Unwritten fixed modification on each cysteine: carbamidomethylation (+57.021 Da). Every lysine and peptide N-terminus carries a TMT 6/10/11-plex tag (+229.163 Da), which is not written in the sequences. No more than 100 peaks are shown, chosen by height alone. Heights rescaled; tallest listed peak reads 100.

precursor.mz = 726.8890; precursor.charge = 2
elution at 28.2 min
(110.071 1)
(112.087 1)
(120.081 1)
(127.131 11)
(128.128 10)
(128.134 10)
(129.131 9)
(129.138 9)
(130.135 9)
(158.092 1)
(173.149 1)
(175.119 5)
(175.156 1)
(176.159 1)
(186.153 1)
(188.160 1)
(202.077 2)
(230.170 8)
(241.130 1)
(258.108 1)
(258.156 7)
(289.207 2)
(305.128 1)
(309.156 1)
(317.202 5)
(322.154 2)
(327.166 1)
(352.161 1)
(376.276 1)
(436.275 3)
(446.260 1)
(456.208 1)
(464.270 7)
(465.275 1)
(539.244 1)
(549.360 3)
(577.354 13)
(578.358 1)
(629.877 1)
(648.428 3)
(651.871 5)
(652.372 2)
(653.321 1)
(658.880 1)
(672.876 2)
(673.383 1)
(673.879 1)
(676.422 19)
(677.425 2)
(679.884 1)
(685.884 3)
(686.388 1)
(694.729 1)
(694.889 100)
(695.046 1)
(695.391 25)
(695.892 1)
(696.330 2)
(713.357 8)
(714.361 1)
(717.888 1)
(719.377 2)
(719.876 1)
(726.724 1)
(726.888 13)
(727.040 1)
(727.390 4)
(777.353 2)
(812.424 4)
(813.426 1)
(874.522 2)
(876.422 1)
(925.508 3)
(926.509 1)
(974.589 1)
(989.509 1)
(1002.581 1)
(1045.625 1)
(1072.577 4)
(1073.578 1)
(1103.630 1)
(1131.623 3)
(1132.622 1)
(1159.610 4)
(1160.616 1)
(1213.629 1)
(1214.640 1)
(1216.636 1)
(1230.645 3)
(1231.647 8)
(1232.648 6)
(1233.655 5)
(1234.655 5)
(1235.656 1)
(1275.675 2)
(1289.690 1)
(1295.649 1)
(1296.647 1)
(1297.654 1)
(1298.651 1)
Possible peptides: {"SFIVPTQEM[Oxidation]R": 0.99}
Mass error: -0.8 ppm; Explained intensity: 81%; Cleavages seen: 8 of 9; Neutral mass: 1451.763 Da; Residues the ladder does not order: P5-T6
Ion assignments:
imm(R-NH3): 112.087
imm(F): 120.081
reporter: 127.131
reporter: 128.128
reporter: 128.134
reporter: 129.131
reporter: 129.138
reporter: 130.135
y1-NH3: 158.092
y1: 175.119
cleaved tag: 230.170
y2-CH4SO: 258.156
a1: 289.207
y2-NH3: 305.128
internal-PTQ-H2O: 309.156
b1: 317.202
y2: 322.154
internal-PTQ: 327.166
a2: 436.275
b2-H2O: 446.260
internal-PTQE: 456.208
b2: 464.270
b2 M+1: 465.275
a3: 549.360
b3: 577.354
b3 M+1: 578.358
a4: 648.428
b4: 676.422
b4 M+1: 677.425
parent-CH4SO++: 694.889
parent-CH4SO++ M+1: 695.391
parent-CH4SO++ M+2: 695.892
y6-CH4SO: 713.357
y6-CH4SO M+1: 714.361
parent-H2O++: 717.888
parent++: 726.888
parent++ M+1: 727.390
y6: 777.353
y7-CH4SO: 812.424
y7-CH4SO M+1: 813.426
b6: 874.522
y7: 876.422
y8-CH4SO: 925.508
y8-CH4SO M+1: 926.509
a7: 974.589
y8: 989.509
b7: 1002.581
y9-CH4SO: 1072.577
y9-CH4SO M+1: 1073.578
a8: 1103.630
b8: 1131.623
b8 M+1: 1132.622

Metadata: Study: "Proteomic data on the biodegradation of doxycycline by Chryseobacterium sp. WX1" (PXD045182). Source species: Chryseobacterium sp. P567. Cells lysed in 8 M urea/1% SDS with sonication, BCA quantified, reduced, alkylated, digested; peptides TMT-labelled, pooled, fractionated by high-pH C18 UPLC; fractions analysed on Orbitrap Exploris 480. Recorded for this sample: strain: WX1; material: cells; time: 24 h; medium: doxycycline degradation medium. Digested with trypsin. Fragmentation: HCD; instrument: Orbitrap Exploris 480.